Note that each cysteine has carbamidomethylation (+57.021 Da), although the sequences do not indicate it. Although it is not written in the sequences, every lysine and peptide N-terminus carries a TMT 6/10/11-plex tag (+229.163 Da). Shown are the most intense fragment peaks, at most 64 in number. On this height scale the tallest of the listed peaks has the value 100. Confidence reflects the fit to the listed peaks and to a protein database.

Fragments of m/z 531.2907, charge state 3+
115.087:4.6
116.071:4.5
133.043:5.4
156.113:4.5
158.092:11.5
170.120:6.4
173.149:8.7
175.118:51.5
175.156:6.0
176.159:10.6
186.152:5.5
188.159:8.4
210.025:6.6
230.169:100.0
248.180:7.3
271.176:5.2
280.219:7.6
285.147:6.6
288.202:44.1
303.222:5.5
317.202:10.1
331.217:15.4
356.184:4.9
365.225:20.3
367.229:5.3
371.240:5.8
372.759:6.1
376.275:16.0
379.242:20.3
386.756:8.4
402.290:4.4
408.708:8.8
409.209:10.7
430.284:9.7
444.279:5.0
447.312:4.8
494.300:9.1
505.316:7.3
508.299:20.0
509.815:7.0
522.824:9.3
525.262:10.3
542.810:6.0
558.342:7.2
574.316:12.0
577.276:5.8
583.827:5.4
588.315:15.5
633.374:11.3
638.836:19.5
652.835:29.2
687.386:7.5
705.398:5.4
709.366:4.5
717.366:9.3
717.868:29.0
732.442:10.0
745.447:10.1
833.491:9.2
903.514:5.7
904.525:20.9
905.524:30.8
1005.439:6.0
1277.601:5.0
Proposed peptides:
  KGQGGECEIR | 0.99
Modified residues: only the fixed ones; Elemental formula: C60[13C]8H116N18[15N]2O21S; Monoisotopic mass: 1590.8554 Da; Error: -3.2 ppm; Measured neutral mass: 1590.850 Da
Matched peaks:
115.087:4.6 = ?
116.071:4.5 = ?
133.043:5.4 = immonium C(cam)
156.113:4.5 = ?
158.092:11.5 = y1-NH3
170.120:6.4 = ?
173.149:8.7 = ?
175.118:51.5 = y1
175.156:6.0 = ?
176.159:10.6 = ?
186.152:5.5 = ?
188.159:8.4 = ?
210.025:6.6 = ?
230.169:100.0 = intact tag
248.180:7.3 = ?
271.176:5.2 = y2-NH3
280.219:7.6 = ?
285.147:6.6 = ?
288.202:44.1 = y2
303.222:5.5 = ?
317.202:10.1 = ?
331.217:15.4 = ?
356.184:4.9 = ?
365.225:20.3 = ?
367.229:5.3 = ?
371.240:5.8 = ?
372.759:6.1 = ?
376.275:16.0 = ?
379.242:20.3 = ?
386.756:8.4 = b3²⁺
402.290:4.4 = ?
408.708:8.8 = ?
409.209:10.7 = ?
430.284:9.7 = ?
444.279:5.0 = ?
447.312:4.8 = ?
494.300:9.1 = ?
505.316:7.3 = ?
508.299:20.0 = b6²⁺
509.815:7.0 = ?
522.824:9.3 = ?
525.262:10.3 = ?
542.810:6.0 = ?
558.342:7.2 = ?
574.316:12.0 = ?
577.276:5.8 = y4
583.827:5.4 = ?
588.315:15.5 = b7²⁺
633.374:11.3 = ?
638.836:19.5 = ?
652.835:29.2 = b8²⁺
687.386:7.5 = ?
705.398:5.4 = ?
709.366:4.5 = ?
717.366:9.3 = ?
717.868:29.0 = ?
732.442:10.0 = ?
745.447:10.1 = ?
833.491:9.2 = ?
903.514:5.7 = ?
904.525:20.9 = ?
905.524:30.8 = ?
1005.439:6.0 = y9
1277.601:5.0 = ?

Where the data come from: The sample was taken from Mus musculus. Conditions of this sample: material: CD4+ T cell blasts; extract: streptavidin affinity purification; mixed: p110δ-AviTag vs control pull-down, unstimulated vs TCR-stimulated. Proteins were cut into peptides with trypsin. Recorded with HCD fragmentation (instrument: Q Exactive Plus).